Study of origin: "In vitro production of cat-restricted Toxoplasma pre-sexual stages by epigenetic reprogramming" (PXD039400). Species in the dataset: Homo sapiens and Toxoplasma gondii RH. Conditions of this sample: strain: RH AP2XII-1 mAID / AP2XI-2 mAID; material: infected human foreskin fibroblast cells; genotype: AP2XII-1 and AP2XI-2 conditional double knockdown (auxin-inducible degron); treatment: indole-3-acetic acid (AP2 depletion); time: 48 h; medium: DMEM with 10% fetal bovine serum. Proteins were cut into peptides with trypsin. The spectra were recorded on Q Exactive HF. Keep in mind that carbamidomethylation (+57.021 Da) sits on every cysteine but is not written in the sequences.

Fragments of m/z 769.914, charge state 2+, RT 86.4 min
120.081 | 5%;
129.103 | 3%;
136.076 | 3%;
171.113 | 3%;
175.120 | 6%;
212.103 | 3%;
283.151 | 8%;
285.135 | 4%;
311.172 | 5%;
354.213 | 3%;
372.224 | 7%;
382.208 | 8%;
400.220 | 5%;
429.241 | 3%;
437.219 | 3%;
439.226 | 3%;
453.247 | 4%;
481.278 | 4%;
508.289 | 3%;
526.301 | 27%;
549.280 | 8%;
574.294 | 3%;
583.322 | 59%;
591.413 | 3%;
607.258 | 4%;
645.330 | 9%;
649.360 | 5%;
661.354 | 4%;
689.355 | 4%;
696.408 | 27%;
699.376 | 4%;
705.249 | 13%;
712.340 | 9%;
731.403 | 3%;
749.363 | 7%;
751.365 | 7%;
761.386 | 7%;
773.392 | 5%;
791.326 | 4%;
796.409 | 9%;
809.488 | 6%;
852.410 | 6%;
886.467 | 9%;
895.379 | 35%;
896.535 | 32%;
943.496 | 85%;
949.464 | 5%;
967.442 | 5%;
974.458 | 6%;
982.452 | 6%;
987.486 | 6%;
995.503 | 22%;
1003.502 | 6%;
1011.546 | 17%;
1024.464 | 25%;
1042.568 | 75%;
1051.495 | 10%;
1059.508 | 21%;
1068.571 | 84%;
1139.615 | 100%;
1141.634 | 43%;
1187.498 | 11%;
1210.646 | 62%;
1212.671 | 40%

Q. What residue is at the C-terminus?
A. K (lysine).

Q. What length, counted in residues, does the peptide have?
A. Residues: 18.

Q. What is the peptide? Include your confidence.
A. GLGTAAGDSLLGPGPGAK (confidence 0.99)

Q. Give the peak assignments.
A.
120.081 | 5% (n/a);
129.103 | 3% (y1-H2O);
136.076 | 3% (n/a);
171.113 | 3% (b2);
175.120 | 6% (n/a);
212.103 | 3% (GPG internal);
283.151 | 8% (n/a);
285.135 | 4% (n/a);
311.172 | 5% (b4-H2O);
354.213 | 3% (y4-H2O);
372.224 | 7% (y4);
382.208 | 8% (b5-H2O);
400.220 | 5% (b5);
429.241 | 3% (y5);
437.219 | 3% (n/a);
439.226 | 3% (n/a);
453.247 | 4% (b6-H2O);
481.278 | 4% (n/a);
508.289 | 3% (n/a);
526.301 | 27% (y6);
549.280 | 8% (n/a);
574.294 | 3% (n/a);
583.322 | 59% (y7);
591.413 | 3% (n/a);
607.258 | 4% (n/a);
645.330 | 9% (n/a);
649.360 | 5% (n/a);
661.354 | 4% (n/a);
689.355 | 4% (n/a);
696.408 | 27% (y8);
699.376 | 4% (n/a);
705.249 | 13% (n/a);
712.340 | 9% (n/a);
731.403 | 3% (n/a);
749.363 | 7% (n/a);
751.365 | 7% (n/a);
761.386 | 7% (n/a);
773.392 | 5% (n/a);
791.326 | 4% (n/a);
796.409 | 9% (n/a);
809.488 | 6% (y9);
852.410 | 6% (n/a);
886.467 | 9% (n/a);
895.379 | 35% (n/a);
896.535 | 32% (y10);
943.496 | 85% (n/a);
949.464 | 5% (n/a);
967.442 | 5% (n/a);
974.458 | 6% (n/a);
982.452 | 6% (n/a);
987.486 | 6% (n/a);
995.503 | 22% (b12-H2O);
1003.502 | 6% (n/a);
1011.546 | 17% (y11);
1024.464 | 25% (n/a);
1042.568 | 75% (n/a);
1051.495 | 10% (n/a);
1059.508 | 21% (n/a);
1068.571 | 84% (y12);
1139.615 | 100% (y13);
1141.634 | 43% (n/a);
1187.498 | 11% (n/a);
1210.646 | 62% (y14);
1212.671 | 40% (n/a)

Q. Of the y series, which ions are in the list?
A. y4, y5, y6, y7, y8, y9, y10, y11, y12, y13 and y14.